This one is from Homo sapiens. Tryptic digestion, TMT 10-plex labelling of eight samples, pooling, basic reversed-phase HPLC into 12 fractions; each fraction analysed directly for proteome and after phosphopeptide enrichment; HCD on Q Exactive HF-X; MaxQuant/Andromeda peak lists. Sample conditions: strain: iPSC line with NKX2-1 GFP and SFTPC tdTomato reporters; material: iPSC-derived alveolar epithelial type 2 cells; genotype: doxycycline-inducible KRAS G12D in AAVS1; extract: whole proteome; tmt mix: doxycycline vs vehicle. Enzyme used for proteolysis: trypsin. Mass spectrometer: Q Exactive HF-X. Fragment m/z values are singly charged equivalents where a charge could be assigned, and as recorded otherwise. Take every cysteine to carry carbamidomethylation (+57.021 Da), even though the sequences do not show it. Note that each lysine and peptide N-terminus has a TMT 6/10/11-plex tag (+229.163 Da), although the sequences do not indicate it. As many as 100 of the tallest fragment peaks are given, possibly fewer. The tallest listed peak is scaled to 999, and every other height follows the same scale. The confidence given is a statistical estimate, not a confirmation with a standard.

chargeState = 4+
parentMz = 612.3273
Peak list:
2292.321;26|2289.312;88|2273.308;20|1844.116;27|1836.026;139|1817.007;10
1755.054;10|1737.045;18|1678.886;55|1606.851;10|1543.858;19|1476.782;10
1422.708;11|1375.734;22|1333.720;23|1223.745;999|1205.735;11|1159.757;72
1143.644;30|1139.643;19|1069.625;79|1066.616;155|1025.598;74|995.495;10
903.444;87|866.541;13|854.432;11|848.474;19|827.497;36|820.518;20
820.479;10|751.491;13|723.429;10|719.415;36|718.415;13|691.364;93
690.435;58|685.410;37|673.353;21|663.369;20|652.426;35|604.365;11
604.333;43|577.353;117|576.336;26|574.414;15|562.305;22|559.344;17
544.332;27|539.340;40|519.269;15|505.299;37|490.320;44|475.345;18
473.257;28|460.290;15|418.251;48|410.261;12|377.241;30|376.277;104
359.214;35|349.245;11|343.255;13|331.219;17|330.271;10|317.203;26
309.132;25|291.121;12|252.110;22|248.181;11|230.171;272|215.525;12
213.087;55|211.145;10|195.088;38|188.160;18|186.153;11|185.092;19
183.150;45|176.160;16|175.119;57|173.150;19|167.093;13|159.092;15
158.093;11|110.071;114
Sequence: STWSPDPIGHNPTHLSNK (confidence 99%)
PTMs: only the fixed ones; Monoisotopic mass: 2445.2807 Da; Precursor error: -0.2 ppm; Intensity explained: 33%; Bond coverage: 13 of 17; Protein: Trinucleotide repeat-containing gene 6B protein (TNRC6B, Q9UPQ9); Precursor neutral mass: 2445.280 Da; Order not shown by the fragments: P5-D6, P7-I8, G9-H10, P12-T13
Interpreted peaks:
m/z 110.071: imm H
m/z 159.092: imm W
m/z 230.171: cleaved tag
m/z 309.132: int GHN
m/z 317.203: b1
m/z 376.277: y1
m/z 418.251: b2
m/z 490.320: y2
m/z 519.269: int PIGHN
m/z 559.344: y3-H2O
m/z 576.336: a3
m/z 577.353: y3
m/z 604.333: b3
m/z 663.369: a4
m/z 673.353: b4-H2O
m/z 690.435: y4
m/z 691.364: b4
m/z 827.497: y5
m/z 903.444: b6
m/z 1025.598: y7
m/z 1139.643: y8
m/z 1333.720: y10
m/z 1543.858: y12